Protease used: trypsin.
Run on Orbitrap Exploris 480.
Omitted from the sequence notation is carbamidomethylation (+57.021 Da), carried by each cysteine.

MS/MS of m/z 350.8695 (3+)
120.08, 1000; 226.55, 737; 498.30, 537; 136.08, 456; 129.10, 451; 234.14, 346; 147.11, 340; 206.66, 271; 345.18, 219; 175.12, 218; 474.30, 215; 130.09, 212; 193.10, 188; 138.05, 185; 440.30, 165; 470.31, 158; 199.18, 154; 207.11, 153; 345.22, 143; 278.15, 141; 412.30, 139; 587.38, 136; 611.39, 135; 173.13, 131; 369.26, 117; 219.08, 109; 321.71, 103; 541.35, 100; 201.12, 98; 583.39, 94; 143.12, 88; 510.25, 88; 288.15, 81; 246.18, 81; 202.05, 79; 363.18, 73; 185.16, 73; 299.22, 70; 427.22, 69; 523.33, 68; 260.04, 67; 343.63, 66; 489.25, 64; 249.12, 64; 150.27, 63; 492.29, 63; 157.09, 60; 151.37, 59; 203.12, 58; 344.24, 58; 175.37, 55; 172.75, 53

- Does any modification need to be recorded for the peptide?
  No, none.

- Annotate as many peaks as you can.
  y1 +K = 147.11; y2 +S = 234.14; y3 +E = 363.18; y4 +F = 510.25; b4 = 440.30; b5 +T = 541.35; y1-H2O = 129.10; y1-NH3 = 130.09; y3-H2O = 345.18; b5-H2O = 523.33; a3 = 299.22; a4 = 412.30; Imm-F = 120.08

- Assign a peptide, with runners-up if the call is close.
  LRGLTFESK
Chance of being right: 0.99
Next best: n/a

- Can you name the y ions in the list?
  y1, y2, y3 and y4.

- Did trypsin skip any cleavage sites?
  Missed after R2; count 1.

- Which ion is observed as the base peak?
  The ion at m/z 120.08 is Imm-F, corresponding to the immonium ion of phenylalanine.

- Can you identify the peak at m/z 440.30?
  Ion b4 is the peak at m/z 440.30: the first 4 residues (LRGL), charge 1+.